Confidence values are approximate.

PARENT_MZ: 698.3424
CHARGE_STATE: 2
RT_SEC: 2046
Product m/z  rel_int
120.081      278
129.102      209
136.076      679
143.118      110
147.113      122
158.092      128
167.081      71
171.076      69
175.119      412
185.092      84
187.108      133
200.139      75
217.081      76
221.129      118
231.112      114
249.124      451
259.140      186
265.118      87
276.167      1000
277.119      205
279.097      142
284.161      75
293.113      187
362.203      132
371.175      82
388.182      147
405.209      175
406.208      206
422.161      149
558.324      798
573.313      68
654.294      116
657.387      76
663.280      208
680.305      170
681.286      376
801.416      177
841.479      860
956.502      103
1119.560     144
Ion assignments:
| m/z | ion |
|---|---|
| 147.11 | y1 |
| 362.20 | y3 |
| 558.32 | y5 |
| 657.39 | y6 |
| 841.48 | y8 |
| 956.50 | y9 |
| 1119.56 | y10 |
| 277.12 | b2 |
| 129.10 | y1-H2O |
| 249.12 | a2 |
| 167.08 | internal PS-H2O |
| 185.09 | internal PS |
| 187.11 | internal SV |
| 279.10 | internal YD |
| 284.16 | internal PSV |
| 120.08 | imm(F) |
| 136.08 | imm(Y) |
ID: EFYDPSVPVSQK
Match probability: 0.99
PTMs: none
Formula: C64H94N14O21
Share of listed intensity explained: 51%
Protein's organism: Homo sapiens
Measured neutral mass: 1394.670 Da
Order not shown by the fragments: E1-F2, P5-S6, P8-V9, S10-Q11

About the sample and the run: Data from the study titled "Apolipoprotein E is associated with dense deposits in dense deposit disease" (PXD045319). Sample: Homo sapiens. Experimental condition: material: laser-microdissected glomeruli (FFPE kidney biopsy). Digestion: trypsin.